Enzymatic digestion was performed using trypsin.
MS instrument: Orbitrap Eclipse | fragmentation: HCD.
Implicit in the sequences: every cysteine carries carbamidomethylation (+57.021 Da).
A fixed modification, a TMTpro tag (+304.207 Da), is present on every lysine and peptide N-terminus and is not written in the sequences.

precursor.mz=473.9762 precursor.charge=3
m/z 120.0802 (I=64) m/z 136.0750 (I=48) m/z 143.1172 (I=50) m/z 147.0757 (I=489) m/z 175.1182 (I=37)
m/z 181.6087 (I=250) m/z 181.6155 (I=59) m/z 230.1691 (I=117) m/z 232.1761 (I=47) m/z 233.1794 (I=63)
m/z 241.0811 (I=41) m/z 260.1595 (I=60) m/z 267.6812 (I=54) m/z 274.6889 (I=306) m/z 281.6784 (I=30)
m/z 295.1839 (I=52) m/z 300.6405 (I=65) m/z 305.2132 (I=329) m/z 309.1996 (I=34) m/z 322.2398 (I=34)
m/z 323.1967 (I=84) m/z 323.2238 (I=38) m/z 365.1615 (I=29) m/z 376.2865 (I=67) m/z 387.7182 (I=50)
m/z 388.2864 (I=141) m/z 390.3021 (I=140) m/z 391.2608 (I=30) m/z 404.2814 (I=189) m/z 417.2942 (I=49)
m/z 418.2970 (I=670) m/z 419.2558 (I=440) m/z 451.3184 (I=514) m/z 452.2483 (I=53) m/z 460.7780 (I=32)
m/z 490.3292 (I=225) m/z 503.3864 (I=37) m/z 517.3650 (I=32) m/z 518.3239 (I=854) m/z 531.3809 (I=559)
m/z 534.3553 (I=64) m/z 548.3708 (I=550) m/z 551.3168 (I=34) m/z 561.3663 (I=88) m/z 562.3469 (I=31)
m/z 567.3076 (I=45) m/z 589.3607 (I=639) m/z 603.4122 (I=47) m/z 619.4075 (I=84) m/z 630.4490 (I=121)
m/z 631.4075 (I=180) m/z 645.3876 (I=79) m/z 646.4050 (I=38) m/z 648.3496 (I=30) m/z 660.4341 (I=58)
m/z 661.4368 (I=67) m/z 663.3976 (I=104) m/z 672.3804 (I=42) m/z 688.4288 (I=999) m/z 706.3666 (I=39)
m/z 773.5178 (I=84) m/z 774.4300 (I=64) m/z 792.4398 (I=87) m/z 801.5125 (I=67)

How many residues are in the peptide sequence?
A total of 8 residues.

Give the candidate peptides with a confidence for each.
VNAVIAPK
Posterior probability: 0.99

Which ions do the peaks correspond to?
451.3184,y1
548.3708,y2
274.6889,y2²⁺
619.4075,y3
404.2814,b1
518.3239,b2
589.3607,b3
688.4288,b4
801.5125,b5
376.2865,a1
490.3292,a2
561.3663,a3
660.4341,a4
773.5178,a5
305.2132,intact tag

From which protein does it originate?
Structural maintenance of chromosomes protein 5 (SMC5, Q8IY18), residues 535 to 542.